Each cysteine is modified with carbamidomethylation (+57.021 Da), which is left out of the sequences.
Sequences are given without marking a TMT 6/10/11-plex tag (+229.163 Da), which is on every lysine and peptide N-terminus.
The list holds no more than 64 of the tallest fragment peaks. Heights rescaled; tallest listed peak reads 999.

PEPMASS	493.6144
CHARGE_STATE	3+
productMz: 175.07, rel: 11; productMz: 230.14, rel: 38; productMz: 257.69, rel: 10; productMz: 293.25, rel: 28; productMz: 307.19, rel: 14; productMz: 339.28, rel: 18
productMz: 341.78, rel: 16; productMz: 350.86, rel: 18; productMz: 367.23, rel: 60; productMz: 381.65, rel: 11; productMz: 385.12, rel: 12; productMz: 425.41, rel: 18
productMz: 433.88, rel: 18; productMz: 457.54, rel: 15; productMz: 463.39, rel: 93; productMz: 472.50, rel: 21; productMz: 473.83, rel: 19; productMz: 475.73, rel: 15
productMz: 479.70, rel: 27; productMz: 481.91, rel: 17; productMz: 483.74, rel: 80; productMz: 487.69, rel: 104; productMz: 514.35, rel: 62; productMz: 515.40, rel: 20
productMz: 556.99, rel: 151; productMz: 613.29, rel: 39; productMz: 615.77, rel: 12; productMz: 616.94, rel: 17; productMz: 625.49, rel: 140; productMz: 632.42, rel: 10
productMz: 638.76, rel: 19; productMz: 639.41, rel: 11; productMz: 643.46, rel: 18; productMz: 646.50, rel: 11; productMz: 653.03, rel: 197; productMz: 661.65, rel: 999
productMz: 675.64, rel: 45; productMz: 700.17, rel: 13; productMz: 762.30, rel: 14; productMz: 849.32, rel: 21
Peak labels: 483.74 [y6 2+], 556.99 [y7 2+], 367.23 [b1], 613.29 [b3], 653.03 [b7 2+], 487.69 [p-H2O 3+]
Best hit: HFVSSCKR (prob. 99%)
Modifications: only the fixed ones
Molecular formula: C59[13C]8H109N17[15N]2O16S
Monoisotopic mass: 1477.8229 Da
Bonds covered: 4 of 7
Protein: Trehalose-phosphatase (TPS2, P31688)
Protein positions: 268-275
Order not shown by the fragments: S4-K7

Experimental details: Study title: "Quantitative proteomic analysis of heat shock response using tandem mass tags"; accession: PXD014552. Sample species: Saccharomyces cerevisiae. The sample: run type: fraction series; method: TMT 2-plex, multinotch SPS-MS3, Orbitrap Fusion; fraction: fraction 5. The fragment scans are low resolution (about ±0.5 m/z).